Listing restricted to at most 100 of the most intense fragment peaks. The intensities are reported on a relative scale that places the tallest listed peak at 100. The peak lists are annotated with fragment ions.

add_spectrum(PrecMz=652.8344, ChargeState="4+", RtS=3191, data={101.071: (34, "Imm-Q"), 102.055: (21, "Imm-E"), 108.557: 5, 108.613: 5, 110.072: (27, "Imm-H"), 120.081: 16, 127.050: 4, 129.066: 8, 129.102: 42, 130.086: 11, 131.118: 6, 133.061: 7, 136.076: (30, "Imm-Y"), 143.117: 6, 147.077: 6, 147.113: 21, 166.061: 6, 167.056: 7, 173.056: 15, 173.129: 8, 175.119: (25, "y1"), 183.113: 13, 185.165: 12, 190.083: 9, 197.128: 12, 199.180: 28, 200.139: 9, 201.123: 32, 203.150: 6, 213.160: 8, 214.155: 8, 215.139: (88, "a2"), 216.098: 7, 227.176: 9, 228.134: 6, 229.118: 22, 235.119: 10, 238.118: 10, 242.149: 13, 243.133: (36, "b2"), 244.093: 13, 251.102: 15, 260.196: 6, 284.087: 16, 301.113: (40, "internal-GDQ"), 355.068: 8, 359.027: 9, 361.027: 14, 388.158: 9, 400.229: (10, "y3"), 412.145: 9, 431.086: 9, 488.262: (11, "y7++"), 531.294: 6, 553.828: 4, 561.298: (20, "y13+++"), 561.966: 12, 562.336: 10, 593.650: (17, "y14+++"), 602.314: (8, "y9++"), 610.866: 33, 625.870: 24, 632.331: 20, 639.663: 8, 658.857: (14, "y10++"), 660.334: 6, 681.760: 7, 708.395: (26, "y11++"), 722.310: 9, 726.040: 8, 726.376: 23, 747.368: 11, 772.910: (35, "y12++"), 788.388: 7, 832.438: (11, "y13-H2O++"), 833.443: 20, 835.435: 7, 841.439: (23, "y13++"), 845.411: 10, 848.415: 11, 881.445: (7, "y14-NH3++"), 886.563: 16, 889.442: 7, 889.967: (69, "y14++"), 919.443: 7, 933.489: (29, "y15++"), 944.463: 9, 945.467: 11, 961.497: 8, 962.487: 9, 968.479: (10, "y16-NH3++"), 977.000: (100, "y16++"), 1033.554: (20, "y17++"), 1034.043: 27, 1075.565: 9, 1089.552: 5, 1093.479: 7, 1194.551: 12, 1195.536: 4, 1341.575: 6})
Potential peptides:
1) LEGDQISSPHEVLVEYQQRPQR - almost certain, 99%
Formula: C112H178N34O38; Precursor error: +1.7 ppm; Matched intensity: 45%; Cleavages seen: 13 of 21; Protein: Uridine phosphorylase (UPP1, A0A8D1SK62); Location: 387-408; Species: Sus scrofa; Measured neutral mass: 2607.308 Da; Order not fixed by the main ion series: L1-E2, G3-Q5, V14-E15, Y16-R19, P20-Q21

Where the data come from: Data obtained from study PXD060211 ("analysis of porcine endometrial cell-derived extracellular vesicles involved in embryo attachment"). Species of origin: Sus scrofa domesticus. Digestion protease: trypsin. The experiment used Q Exactive as its mass spectrometer.